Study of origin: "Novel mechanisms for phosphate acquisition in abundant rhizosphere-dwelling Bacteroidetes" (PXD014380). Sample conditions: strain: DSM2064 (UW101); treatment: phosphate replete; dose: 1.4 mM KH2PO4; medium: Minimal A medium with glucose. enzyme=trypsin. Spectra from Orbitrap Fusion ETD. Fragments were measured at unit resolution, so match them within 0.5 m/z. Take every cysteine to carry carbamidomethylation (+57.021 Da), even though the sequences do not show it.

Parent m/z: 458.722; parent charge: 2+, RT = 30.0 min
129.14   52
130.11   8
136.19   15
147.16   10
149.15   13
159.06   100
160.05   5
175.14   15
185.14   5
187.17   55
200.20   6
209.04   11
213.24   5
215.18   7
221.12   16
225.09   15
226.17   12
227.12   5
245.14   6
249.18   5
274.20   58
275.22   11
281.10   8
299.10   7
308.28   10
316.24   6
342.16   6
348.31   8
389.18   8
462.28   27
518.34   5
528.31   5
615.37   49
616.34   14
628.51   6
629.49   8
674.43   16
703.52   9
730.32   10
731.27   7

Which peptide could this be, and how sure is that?
  SVDPEDVR: 99%

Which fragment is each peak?
159.06 = a2; 175.14 = y1; 187.17 = b2; 274.20 = y2 or a3; 308.28 = y5²⁺; 389.18 = y3; 518.34 = y4; 528.31 = b5; 615.37 = y5; 616.34 = y5 iso1; 730.32 = y6

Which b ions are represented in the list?
b2 and b5.